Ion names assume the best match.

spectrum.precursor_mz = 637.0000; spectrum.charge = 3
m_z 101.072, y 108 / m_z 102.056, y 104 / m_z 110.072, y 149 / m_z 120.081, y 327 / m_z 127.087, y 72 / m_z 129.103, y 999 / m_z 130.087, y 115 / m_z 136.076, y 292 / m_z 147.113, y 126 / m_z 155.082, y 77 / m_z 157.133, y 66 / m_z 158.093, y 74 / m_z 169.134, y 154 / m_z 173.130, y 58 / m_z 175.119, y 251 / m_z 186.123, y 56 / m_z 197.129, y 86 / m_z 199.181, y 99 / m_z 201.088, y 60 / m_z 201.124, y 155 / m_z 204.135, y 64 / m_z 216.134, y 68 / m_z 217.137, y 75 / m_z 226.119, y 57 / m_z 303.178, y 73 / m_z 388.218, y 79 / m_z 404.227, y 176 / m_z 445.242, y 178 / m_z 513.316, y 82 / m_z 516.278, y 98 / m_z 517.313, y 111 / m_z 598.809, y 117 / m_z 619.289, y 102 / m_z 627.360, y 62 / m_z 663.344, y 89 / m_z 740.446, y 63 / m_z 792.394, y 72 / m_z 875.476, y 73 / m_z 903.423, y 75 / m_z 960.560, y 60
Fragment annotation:
129.103,y1-H2O
120.081,F immonium
445.242,y5
147.113,y1
130.087,y1-NH3
102.056,E immonium
516.278,y6
663.344,y7
388.218,y4
903.423,y9-H2O
875.476,b7
792.394,y8
204.135,y2
226.119,int AGP
186.123,y2-H2O
Proposed peptide: KRELFSNLQ[Deamidated]EFAGPSGK (confidence 0.65); else KRELFSNLQEFAGPSGK isolated at M+1 (confidence 0.25); else KRELFSN[Deamidated]LQEFAGPSGK (confidence 0.10)
Protein match: Thiol S-methyltransferase TMT1A (TMT1A, Q9H8H3)
Position in protein: 55-71
Protein's organism: Homo sapiens
Neutral mass: 1907.978 Da

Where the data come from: Sample species: Homo sapiens. The digesting enzyme was trypsin. Which fragmentation method? HCD.